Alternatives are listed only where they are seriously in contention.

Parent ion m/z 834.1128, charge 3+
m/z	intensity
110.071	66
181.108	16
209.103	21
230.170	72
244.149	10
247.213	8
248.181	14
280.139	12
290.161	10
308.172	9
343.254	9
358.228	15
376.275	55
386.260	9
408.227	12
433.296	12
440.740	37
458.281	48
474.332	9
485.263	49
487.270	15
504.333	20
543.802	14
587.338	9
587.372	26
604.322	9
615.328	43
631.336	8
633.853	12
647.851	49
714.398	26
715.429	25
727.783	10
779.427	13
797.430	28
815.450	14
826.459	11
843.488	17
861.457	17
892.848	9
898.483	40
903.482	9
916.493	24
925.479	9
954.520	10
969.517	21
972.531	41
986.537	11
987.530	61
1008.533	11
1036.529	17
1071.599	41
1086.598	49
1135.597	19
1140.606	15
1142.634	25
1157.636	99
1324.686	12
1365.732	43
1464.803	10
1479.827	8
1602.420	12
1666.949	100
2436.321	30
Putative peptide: (tmt)-QEQVTTAVAHAVEQQM(ox)QK(tmt), 0.99
Mods: a TMT 6/10/11-plex tag on the N-terminus, oxidation on M16 and a TMT 6/10/11-plex tag on K18
Elemental formula: C100[13C]8H180N28[15N]2O35S
Precursor error: +0.3 ppm
Share of listed intensity explained: 68%
Backbone bonds with an ion: 17 of 17
Peak assignments:
immonium H: 110.071
internal AH-28: 181.108
internal AH: 209.103
whole tag: 230.170
internal AHA: 280.139
internal VAH: 308.172
b1: 358.228
y1: 376.275
b2: 487.270
y2: 504.333
a3: 587.338
y3-64: 587.372
b3: 615.328
b10^2: 647.851
b4: 714.398
y4-64: 715.429
y4: 779.427
b13^2: 797.430
b5: 815.450
y5-64: 843.488
b14^2: 861.457
b6-18: 898.483
b6: 916.493
b15^2: 925.479
b7-18: 969.517
y6-64: 972.531
b7: 987.530
y6: 1036.529
y7-64: 1071.599
b8: 1086.598
y7: 1135.597
b9-17: 1140.606
y8-64: 1142.634
b9: 1157.636
b11: 1365.732
b12: 1464.803

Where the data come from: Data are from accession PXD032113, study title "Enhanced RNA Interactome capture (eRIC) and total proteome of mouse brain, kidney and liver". Sample organism: Mus musculus. Experimental condition: strain: C57BL/6J; genotype: wild type. Peptides were produced with trypsin as the protease. Measured on Orbitrap Fusion Lumos.